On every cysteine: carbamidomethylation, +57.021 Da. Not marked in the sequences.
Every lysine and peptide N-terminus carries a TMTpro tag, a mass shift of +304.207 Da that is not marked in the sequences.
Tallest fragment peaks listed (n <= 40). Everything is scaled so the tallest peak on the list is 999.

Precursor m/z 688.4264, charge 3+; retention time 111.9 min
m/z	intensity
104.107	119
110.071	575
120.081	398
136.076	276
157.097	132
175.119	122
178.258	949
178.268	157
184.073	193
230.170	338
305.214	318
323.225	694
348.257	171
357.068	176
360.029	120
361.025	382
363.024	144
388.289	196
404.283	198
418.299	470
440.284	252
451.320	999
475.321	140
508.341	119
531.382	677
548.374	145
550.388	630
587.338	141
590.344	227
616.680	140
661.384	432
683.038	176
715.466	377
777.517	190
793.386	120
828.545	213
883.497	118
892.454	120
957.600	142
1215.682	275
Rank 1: ILPSLEDTLNLVK [very high, 99%]
Elemental formula: C82[13C]14H165N17[15N]4O27
Precursor mass error: +1.9 ppm
Intensity explained: 36%
Bonds covered: 8 of 12
Protein: tRNA-dihydrouridine(20) synthase [NAD(P)+]-like (Dus2, Q9D7B1)
Species: Mus musculus
Observed mass: 2062.257 Da
Labelled peaks: tag ion at 305.214; b_1 at 418.299; internal-LNLV at 440.284; y_1 at 451.320; b_2 at 531.382; y_2 at 550.388; b_4 at 715.466; y_4 at 777.517; b_5 at 828.545; b_6 at 957.600

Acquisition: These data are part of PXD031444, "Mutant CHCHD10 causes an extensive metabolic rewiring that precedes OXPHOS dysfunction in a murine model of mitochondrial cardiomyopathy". The sample was taken from Mus musculus. Recorded for this sample: material: heart. Digestion enzyme: trypsin. Data were collected with HCD fragmentation on Orbitrap Fusion Lumos.